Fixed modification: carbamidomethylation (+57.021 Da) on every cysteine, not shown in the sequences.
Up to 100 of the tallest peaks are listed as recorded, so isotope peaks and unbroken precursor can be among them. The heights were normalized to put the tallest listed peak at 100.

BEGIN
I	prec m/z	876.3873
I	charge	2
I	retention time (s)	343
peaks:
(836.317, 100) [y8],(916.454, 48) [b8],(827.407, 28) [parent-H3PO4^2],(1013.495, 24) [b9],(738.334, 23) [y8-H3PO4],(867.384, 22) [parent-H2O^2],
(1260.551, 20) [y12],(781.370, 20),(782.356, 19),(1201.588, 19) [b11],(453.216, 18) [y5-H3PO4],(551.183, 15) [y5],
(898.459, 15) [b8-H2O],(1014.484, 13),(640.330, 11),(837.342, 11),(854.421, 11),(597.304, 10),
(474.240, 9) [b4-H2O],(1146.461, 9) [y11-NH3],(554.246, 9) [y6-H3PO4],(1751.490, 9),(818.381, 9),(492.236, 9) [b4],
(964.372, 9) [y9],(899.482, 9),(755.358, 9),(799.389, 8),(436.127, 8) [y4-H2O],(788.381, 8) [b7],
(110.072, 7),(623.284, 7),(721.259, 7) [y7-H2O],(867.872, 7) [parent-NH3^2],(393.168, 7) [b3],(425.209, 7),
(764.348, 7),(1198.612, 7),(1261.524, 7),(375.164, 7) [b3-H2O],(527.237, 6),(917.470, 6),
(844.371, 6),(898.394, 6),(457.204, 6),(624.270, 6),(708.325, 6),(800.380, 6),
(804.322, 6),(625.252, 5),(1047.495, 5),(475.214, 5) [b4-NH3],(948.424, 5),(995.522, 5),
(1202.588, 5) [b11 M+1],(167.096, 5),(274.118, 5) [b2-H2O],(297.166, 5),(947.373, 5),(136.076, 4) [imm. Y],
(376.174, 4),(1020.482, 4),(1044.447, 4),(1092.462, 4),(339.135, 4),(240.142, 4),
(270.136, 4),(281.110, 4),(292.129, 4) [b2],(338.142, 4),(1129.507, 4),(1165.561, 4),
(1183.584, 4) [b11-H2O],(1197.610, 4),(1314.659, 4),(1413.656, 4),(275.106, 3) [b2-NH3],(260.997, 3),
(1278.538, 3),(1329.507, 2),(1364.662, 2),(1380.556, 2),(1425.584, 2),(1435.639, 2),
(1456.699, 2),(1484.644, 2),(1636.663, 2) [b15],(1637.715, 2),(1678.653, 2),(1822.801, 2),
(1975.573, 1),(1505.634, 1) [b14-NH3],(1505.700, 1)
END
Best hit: QYTVPQAQPSTPS(ph)GNP
Probability: 0.90
Formula: C72H111N20O29P
Intensity explained: 56%
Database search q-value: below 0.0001
Neutral mass: 1750.760 Da
Stretches of unproven order: Q1-Y2, P5-A7, S10-T11, P12-N15

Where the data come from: Conditions of this sample: organism: Hordeum vulgare; strain: Golden Promise; material: embryo; extract: phosphopeptide enrichment (HAMMOC, titania). For digestion, trypsin was used. Instrument of acquisition: TripleTOF 5600.